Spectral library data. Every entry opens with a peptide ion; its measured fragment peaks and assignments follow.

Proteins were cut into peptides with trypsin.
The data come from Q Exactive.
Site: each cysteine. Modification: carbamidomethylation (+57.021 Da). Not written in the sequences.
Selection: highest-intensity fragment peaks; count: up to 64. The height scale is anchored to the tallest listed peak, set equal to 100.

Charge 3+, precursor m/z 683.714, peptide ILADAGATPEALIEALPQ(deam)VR
133.0860 20
136.0757 25
143.1178 17
157.1336 7 internal-LA-28
166.0862 26
171.1130 22
175.1191 30 y1
177.1026 8
185.1284 7 internal-LA
199.1803 33 a2
201.1236 16
214.5977 43
214.6109 16
223.1073 46
227.1026 25 internal-PE
227.1746 27 b2
228.1343 16
274.1867 47 y2
276.1016 19
298.1394 16 internal-PEA
302.7734 5
314.1711 5 internal-EAL
315.1657 7
338.0493 4
343.1981 6
355.0693 15
359.0282 28
371.1907 5 internal-LADA
387.6950 5
411.2227 9 internal-PEAL
429.0886 20
481.6815 6
483.2547 8 y4-17
500.2821 89 y4
526.2104 5
604.2737 14
612.3337 8 b7
613.3678 31 y5
685.3376 5
695.3708 19 b8-18
713.3839 20 b8
717.3591 5
774.3786 7
813.3655 5
813.4455 100 y7
843.4026 25
861.4122 8
926.5261 46 y8
939.4760 6 b10
992.5064 5 b11-18
1010.5120 27 b11
1031.5128 6
1032.5190 6
1039.6133 5 y9
1110.6453 5 y10
1123.5969 7 b12
1336.7473 7 y12
1926.7612 6
Probability correct: 0.98

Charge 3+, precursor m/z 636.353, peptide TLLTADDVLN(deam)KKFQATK
136.0755 25
143.1176 18
147.1127 18 y1
157.1335 11
175.1187 23
185.1645 13
187.1438 100 a2
197.1280 10 b2-18
199.1803 10 internal-LL-28
201.0866 5
201.1231 18 internal-LN(deam)-28
204.1342 7
215.1386 48 b2
227.1747 6 internal-LL
229.1182 7 internal-LN(deam)
243.1330 8
248.1592 6 y2
288.2021 6
294.1814 8
300.1541 4
301.1130 2
302.1131 2
302.7658 5
304.1625 2
317.2173 6
319.1959 4 y3
320.1229 6
383.1909 5
388.2173 2
401.1686 2 internal-ADDV
401.1995 3 internal-LTAD
403.1454 2 internal-TADD
502.2131 2
516.2296 2
573.3238 5
589.3486 6 y10^2+
592.3118 6
594.3223 7 y5
598.3778 8
614.3448 2
618.3210 7
646.8632 5 y11^2+
704.3759 6 y12^2+
722.4172 4 y6
730.3659 20 b7
739.8939 12 y13^2+
740.3962 13 y13^2+ iso1
781.9141 5
790.4170 26 y14^2+
837.9512 7 y15-18^2+
843.4468 2
846.9603 30 y15^2+
850.5136 10 y7
917.4605 6
931.4911 2
965.5388 10 y8
984.4604 3
1030.5583 6
1059.5581 2
1078.6234 11 y9
1177.6992 2 y10
1178.6816 2
1479.7900 2
1927.2311 2
Probability correct: 0.99